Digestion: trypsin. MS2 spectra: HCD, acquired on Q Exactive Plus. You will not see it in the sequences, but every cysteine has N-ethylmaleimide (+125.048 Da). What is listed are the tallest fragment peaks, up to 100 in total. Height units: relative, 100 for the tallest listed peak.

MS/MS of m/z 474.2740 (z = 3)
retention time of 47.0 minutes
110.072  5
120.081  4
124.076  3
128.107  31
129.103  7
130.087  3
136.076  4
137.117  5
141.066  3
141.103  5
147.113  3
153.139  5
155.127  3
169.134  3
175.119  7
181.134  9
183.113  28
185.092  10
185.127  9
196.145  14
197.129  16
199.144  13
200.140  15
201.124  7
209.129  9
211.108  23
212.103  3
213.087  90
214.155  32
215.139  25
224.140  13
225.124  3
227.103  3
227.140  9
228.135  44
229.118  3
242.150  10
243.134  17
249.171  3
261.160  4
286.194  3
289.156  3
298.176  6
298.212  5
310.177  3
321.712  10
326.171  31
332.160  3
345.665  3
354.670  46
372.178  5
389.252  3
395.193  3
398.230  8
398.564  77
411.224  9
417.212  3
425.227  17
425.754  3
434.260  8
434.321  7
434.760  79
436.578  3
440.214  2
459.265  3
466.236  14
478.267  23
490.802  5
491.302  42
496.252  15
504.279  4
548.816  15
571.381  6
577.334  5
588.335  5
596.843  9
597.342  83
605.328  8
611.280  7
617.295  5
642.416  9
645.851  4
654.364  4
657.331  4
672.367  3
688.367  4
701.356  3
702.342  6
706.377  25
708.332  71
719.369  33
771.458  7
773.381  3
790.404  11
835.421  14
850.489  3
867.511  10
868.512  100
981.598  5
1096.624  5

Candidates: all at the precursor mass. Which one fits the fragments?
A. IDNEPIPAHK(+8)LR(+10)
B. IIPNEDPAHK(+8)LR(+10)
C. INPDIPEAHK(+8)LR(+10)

INPDIPEAHK(+8)LR(+10), labeled C. b and y ions that find a matching peak: 10 for A, 8 for B and 18 for C.

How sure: firm, 99%
Fragment assignments: 110.072 [imm(H)], 185.127 [y1+], 200.140 [a2+], 211.108 [b2-NH3+], 228.135 [b2+], 286.194 [y4++], 298.212 [y2+], 321.712 [y5++], 326.171 [int PDI], 398.564 [y10+++], 411.224 [int IPEA], 425.754 [y7-H2O++], 434.321 [y3+], 434.760 [y7++], 436.578 [y11+++], 440.214 [b4+], 491.302 [y8++], 548.816 [y9++], 571.381 [y4+], 588.335 [y10-H2O++], 597.342 [y10++], 642.416 [y5+], 645.851 [y11-NH3++], 654.364 [y11++], 771.458 [y6+], 868.512 [y7+], 981.598 [y8+], 1096.624 [y9+]